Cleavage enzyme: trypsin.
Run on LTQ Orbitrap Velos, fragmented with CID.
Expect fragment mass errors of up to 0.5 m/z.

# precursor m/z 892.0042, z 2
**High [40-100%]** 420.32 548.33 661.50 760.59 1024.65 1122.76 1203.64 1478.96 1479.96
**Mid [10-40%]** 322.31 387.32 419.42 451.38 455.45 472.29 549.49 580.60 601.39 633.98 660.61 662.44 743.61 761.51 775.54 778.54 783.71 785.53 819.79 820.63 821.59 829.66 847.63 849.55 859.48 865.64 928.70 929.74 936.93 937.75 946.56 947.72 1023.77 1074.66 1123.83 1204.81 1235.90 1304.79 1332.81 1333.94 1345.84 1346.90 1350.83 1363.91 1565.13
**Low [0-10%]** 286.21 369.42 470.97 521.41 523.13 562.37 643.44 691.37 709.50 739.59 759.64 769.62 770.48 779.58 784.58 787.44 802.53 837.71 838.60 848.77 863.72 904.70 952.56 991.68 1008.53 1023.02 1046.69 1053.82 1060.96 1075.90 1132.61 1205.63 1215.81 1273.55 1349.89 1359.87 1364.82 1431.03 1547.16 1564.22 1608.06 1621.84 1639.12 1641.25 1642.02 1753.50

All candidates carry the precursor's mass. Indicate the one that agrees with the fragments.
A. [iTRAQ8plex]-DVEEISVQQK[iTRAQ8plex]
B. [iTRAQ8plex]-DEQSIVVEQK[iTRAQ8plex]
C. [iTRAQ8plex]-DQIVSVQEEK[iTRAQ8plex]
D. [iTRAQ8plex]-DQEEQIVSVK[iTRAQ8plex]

C
Matched ions (b and y): 5 for A, 7 for B, 18 for C and 7 for D.

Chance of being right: 99%
Annotation:
661.50,b3
420.32,b1
760.59,b4
1122.76,y7
548.33,b2
1203.64,b8
928.70,b6-H2O
761.51,b4 isotope
1023.77,y6
1235.90,y8
1363.91,y9
1074.66,b7
946.56,b6
1332.81,b9
451.38,y1
1123.83,y7 isotope
1333.94,b9 isotope
820.63,y4-NH3
1304.79,a9
1345.84,y9-H2O
743.61,b4-NH3
662.44,b3 isotope
580.60,y2
847.63,b5
829.66,b5-H2O
1346.90,y9-H2O isotope
549.49,b2 isotope
821.59,y4-NH3 isotope
1204.81,b8 isotope
947.72,b6 isotope
929.74,b6-H2O isotope
709.50,y3
837.71,y4
643.44,b3-H2O
1364.82,y9 isotope
848.77,b5 isotope
1046.69,a7